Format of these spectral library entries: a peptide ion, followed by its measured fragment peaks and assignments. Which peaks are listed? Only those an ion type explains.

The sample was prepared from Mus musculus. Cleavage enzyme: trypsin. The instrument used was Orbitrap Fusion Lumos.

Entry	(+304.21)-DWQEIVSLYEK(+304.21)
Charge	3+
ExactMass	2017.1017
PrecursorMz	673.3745
m/z, 相対強度, 帰属
136.075, 978, immonium Y
159.091, 448, immonium W
173.128, 259, int(SL-28)
201.123, 231, int(SL)
215.138, 357, int(EI-28)
243.133, 336, int(EI)
305.214, 750, tag ion
420.241, 1306, b1
451.319, 3450, y1
562.351, 385, y2-18
578.326, 356, a2
580.362, 2456, y2
606.320, 2153, b2
706.387, 328, a3
734.378, 3635, b3
743.425, 2610, y3
835.426, 608, a4
846.393, 207, b4-17
856.508, 386, y4
863.420, 10000, b4
943.541, 787, y5
948.511, 242, a5
976.505, 1737, b5
1075.572, 285, b6
1144.594, 1270, b7-18
1284.738, 215, y8
1395.771, 2228, y9-17
Certainty: confident

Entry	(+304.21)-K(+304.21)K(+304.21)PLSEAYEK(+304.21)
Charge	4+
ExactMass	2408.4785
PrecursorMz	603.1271
m/z, 相対強度, 帰属
136.076, 3065, immonium Y
305.214, 4531, tag ion
451.320, 10000, y1
556.360, 766, b7^3
562.350, 1184, y2-18
580.362, 2249, y2
610.715, 488, b8^3
737.516, 516, b1
743.426, 962, y3
798.520, 654, b6^2
814.462, 679, y4
836.995, 587, y9^2
943.504, 422, y5
1030.534, 1190, y6
1240.674, 1720, y8
1596.030, 1244, b6
Certainty: confident

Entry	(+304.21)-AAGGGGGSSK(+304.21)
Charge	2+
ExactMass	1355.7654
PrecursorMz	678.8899
m/z, 相対強度, 帰属
305.214, 7187, tag ion
348.256, 5353, a1
376.251, 10000, b1
419.294, 1147, a2
447.288, 4156, b2
451.320, 4195, y1
504.310, 1797, b3
538.352, 4140, y2
561.330, 1410, b4
618.352, 1571, b5
625.386, 925, y3
675.373, 1229, b6
682.405, 1467, y4
732.396, 1902, b7
739.428, 1539, y5
796.448, 954, y6
819.427, 1815, b8
853.469, 1561, y7
888.451, 905, b9-18
906.459, 1191, b9
910.491, 4608, y8
963.517, 624, y9-18
981.528, 3759, y9
Certainty: confident

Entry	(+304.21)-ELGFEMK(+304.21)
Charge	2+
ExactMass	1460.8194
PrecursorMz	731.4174
m/z, 相対強度, 帰属
120.080, 3425, immonium F
305.214, 5741, tag ion
406.262, 2354, a1
434.257, 8596, b1
451.319, 10000, y1
519.345, 1374, a2
547.340, 2534, b2
582.359, 1603, y2
604.362, 2741, b3
711.401, 1300, y3
723.434, 1925, a4
751.430, 2214, b4
852.481, 1240, a5
858.469, 719, y4
880.472, 3685, b5
915.490, 1540, y5
1011.511, 659, b6
1028.575, 1828, y6
Certainty: confident

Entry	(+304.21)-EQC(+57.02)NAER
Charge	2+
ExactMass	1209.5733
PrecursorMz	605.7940
m/z, 相対強度, 帰属
112.087, 247, immonium R-17
158.092, 383, y1-17
175.119, 3204, y1
287.134, 314, y2-17
304.161, 415, y2
305.214, 263, tag ion
358.171, 233, y3-17
375.198, 373, y3
434.256, 902, b1
472.214, 436, y4-17
489.240, 313, y4
562.314, 905, b2
597.280, 245, parent-17^2
649.271, 253, y5
722.345, 606, b3
760.303, 425, y6-17
777.328, 1599, y6
836.387, 897, b4
907.423, 585, b5
1210.578, 10000, parent
Certainty: confident